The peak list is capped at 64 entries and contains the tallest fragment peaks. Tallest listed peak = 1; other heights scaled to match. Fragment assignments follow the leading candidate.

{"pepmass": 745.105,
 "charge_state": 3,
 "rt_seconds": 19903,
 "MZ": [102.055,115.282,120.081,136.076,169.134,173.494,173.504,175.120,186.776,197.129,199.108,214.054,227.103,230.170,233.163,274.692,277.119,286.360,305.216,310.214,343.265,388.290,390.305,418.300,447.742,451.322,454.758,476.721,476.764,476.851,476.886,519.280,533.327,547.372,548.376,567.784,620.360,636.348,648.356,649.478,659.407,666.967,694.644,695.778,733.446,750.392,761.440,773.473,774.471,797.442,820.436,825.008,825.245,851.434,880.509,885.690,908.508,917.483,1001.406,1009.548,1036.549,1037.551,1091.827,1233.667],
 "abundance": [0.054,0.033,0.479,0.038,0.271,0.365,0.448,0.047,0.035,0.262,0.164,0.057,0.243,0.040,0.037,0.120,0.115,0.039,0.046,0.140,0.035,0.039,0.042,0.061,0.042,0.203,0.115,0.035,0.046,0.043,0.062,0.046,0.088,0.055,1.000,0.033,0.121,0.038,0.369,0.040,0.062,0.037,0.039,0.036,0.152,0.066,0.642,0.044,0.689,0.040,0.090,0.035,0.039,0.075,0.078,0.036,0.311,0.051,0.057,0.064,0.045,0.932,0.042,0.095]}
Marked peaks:
y1 +K(+304.21): 451.322
y2 +P: 548.376
y2^2+: 274.692
y4 +PE: 774.471
b1 +(+304.21)-L: 418.300
b2 +D: 533.327
b3 +D: 648.356
b4 +I: 761.440
b5 +F: 908.508
b6 +E: 1037.551
b8 +PV: 1233.667
y3-H2O: 659.407
a1: 390.305
a3: 620.360
a4: 733.446
a5: 880.509
internal-PV-CO: 169.134
internal-PV: 197.129
internal-EP-CO: 199.108
internal-EP: 227.103
internal-FE: 277.119
internal-PVL: 310.214
immonium E: 102.055
immonium F: 120.081
cleaved tag: 305.216
Sequence: (+304.21)-LDDIFEPVLIPEPK(+304.21)
Estimated probability: 99%
Matched intensity: 72%
Bond coverage: 10 of 13
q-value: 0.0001
Protein match: Cytoskeleton-associated protein 5 (Ckap5, A2AGT5)
Species: Mus musculus

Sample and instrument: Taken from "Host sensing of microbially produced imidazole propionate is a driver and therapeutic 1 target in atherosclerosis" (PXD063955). Taxon: Mus musculus. Digest: trypsin. Tandem mass spectra were obtained on Orbitrap Fusion by means of HCD fragmentation.